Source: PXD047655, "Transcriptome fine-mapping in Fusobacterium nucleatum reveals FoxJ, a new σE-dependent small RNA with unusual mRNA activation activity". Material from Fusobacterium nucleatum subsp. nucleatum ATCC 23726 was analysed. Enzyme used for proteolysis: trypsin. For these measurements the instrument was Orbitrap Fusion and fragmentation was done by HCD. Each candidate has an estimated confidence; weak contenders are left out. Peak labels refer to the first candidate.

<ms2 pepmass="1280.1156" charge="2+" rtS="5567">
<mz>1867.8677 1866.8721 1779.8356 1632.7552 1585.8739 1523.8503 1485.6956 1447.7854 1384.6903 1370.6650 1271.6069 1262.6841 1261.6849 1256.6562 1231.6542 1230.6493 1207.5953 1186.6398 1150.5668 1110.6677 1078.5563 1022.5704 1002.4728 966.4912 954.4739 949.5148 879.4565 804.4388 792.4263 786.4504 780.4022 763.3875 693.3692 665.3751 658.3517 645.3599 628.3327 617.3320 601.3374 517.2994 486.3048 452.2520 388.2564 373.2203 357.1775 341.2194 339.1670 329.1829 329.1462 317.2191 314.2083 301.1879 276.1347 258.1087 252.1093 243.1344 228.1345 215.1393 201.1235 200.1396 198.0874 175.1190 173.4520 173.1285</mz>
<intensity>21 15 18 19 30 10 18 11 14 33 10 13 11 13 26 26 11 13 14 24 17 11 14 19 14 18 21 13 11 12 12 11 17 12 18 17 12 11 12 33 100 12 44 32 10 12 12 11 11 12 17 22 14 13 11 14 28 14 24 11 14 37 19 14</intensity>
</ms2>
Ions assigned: y1 = 175.1190, y3 = 373.2203, y4 = 486.3048, y5 = 601.3374, y6 = 658.3517, y7 = 786.4504, y8 = 949.5148, y9 = 1078.5563, y10 = 1207.5953, y11 = 1370.6650, y12 = 1485.6956, y13 = 1632.7552, y14 = 1779.8356, y15 = 1866.8721, y16²⁺ = 1002.4728, b4 = 329.1829, b7 = 693.3692, b8 = 780.4022, b3-H2O = 198.0874, a4 = 301.1879, a7 = 665.3751, precursor-NH3²⁺ = 1271.6069, internal ILN = 341.2194, y15 13C = 1867.8677
Sequences that fit: {"GTGILNHSFFDYEEYKGDIPTR": "very strong"}
Modified residues: none; Chemical formula: C116H167N29O37; Monoisotopic mass: 2558.2078 Da; Share of listed intensity explained: 44%; Cleavages seen: 16 of 21; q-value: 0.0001; Taxon: Fusobacterium nucleatum